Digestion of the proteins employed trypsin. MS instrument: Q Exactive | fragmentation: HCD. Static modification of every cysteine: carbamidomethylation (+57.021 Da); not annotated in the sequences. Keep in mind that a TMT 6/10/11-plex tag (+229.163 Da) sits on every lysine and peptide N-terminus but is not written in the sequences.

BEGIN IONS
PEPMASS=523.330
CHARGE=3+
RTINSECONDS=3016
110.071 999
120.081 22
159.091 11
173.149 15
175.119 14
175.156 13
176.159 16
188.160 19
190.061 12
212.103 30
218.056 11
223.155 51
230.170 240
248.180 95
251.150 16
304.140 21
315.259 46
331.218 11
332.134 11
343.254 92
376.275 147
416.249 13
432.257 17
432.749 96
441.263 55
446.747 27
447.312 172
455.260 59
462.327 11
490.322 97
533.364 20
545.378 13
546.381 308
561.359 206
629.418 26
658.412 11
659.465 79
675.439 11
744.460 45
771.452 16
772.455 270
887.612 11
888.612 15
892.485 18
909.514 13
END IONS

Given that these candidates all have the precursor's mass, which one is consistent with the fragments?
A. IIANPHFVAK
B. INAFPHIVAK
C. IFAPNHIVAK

C (IFAPNHIVAK). The b and y ions that match come to 4 for A, 8 for B and 11 for C.

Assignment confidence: very strong
Identified fragments:
| m/z | ion |
|---|---|
| 110.071 | imm H |
| 120.081 | imm F |
| 212.103 | int(PN) |
| 223.155 | int(HI-CO) |
| 230.170 | tag ion |
| 251.150 | int(HI) |
| 315.259 | a1 |
| 343.254 | b1 |
| 376.275 | y1 |
| 446.747 | b6-NH3²⁺ |
| 447.312 | y2 |
| 455.260 | b6²⁺ |
| 462.327 | a2 |
| 490.322 | b2 |
| 533.364 | a3 |
| 546.381 | y3 |
| 561.359 | b3 |
| 658.412 | b4 |
| 659.465 | y4 |
| 744.460 | a5 |
| 772.455 | b5 |
| 892.485 | b6-NH3 |
| 909.514 | b6 |